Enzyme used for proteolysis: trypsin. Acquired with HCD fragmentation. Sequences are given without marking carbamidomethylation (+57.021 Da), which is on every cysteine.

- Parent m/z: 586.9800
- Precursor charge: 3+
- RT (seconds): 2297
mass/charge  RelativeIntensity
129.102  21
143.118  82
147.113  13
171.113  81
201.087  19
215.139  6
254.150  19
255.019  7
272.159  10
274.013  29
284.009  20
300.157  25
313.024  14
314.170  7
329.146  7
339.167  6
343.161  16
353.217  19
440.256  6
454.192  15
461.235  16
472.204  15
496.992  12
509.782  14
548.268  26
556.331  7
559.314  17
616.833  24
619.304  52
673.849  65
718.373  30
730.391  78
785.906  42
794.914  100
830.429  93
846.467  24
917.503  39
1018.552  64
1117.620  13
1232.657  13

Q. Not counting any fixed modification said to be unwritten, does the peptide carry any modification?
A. Negative.

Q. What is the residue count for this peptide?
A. Peptide length = 17 residues.

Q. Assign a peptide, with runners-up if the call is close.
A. VAELNDVTAKVASGQEK
How sure: firm, 99%

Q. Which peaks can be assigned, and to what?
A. 147.11 (y1), 461.24 (y4), 548.27 (y5), 619.30 (y6), 718.37 (y7), 846.47 (y8), 917.50 (y9), 1018.55 (y10), 509.78 (y10(2+)), 1117.62 (y11), 559.31 (y11(2+)), 1232.66 (y12), 616.83 (y12(2+)), 673.85 (y13(2+)), 730.39 (y14(2+)), 794.91 (y15(2+)), 830.43 (y16(2+)), 171.11 (b2), 300.16 (b3), 129.10 (y1-H2O), 785.91 (y15-H2O(2+)), 143.12 (a2), 272.16 (a3), 201.09 (internal-AE), 314.17 (internal-AEL), 329.15 (internal-NDV), 343.16 (internal-LND), 472.20 (internal-ELND)